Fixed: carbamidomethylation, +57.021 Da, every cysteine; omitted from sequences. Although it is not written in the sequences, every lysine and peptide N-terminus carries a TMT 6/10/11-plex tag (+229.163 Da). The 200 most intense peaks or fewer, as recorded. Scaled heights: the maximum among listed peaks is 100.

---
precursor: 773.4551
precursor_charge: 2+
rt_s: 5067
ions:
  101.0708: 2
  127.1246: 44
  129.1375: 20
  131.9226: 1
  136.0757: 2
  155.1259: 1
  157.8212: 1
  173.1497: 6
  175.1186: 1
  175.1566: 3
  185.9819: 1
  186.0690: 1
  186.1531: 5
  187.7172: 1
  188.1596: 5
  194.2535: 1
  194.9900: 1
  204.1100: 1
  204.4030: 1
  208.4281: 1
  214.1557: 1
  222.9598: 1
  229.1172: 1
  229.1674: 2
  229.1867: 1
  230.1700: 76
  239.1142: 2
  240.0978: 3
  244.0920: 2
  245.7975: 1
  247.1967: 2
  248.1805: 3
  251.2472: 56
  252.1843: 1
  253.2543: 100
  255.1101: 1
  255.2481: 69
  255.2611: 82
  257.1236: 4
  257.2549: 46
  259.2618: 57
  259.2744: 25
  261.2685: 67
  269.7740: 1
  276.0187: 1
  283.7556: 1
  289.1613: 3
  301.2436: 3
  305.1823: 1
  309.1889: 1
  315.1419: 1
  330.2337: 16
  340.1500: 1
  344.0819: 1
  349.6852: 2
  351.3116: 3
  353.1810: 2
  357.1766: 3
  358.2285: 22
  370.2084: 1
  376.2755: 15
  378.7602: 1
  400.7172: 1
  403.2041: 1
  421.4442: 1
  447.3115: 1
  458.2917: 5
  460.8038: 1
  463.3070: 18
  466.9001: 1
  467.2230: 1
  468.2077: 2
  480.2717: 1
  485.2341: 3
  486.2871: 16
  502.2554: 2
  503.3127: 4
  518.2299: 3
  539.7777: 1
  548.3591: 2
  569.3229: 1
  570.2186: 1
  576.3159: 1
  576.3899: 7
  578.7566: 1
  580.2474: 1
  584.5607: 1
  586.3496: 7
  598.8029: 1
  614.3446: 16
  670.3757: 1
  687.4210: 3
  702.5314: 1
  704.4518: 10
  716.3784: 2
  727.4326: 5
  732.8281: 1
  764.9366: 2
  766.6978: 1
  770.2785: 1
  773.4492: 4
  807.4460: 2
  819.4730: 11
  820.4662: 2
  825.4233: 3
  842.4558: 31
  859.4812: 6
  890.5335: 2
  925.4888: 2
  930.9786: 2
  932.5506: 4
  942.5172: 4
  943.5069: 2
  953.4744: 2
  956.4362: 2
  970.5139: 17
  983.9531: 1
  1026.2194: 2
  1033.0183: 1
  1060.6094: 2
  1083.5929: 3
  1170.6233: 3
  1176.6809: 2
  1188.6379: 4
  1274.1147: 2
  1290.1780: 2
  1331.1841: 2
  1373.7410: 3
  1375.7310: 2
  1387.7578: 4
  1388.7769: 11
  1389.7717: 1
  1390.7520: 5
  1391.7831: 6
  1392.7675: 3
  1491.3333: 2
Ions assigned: 376.2755 y1 | 463.3070 y2 | 576.3899 y3 | 704.4518 y4 | 819.4730 y5 | 932.5506 y6 | 1060.6094 y7 | 358.2285 b1 | 486.2871 b2 | 614.3446 b3 | 727.4326 b4 | 842.4558 b5 | 970.5139 b6 | 1083.5929 b7 | 1170.6233 b8 | 687.4210 y4-NH3 | 825.4233 b5-NH3 | 330.2337 a1 | 458.2917 a2 | 586.3496 a3 | 942.5172 a6 | 764.9366 prec-NH3^2+ | 773.4492 prec^2+ | 357.1766 internal QLD | 370.2084 internal QQL | 485.2341 internal QQLD | 101.0708 imm(Q) | 230.1700 cleaved tag | 127.1246 reporter ion | 129.1375 reporter ion
Ranked matches:
- QQQLDQISK: confident
Mods: only the fixed ones
Chemical formula: C61[13C]8H118N16[15N]2O21
Precursor error: +1.8 ppm
Intensity explained: 35%
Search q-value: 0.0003
Organism: Mytilus galloprovincialis
Order not shown by the fragments: none

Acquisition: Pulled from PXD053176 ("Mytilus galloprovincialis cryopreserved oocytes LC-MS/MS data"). Organism of origin: Mytilus galloprovincialis. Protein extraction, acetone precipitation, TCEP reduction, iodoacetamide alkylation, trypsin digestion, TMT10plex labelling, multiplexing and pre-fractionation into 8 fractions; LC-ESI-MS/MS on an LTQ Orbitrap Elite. Proteins were subjected to digestion with trypsin. Data were collected on LTQ Orbitrap Elite.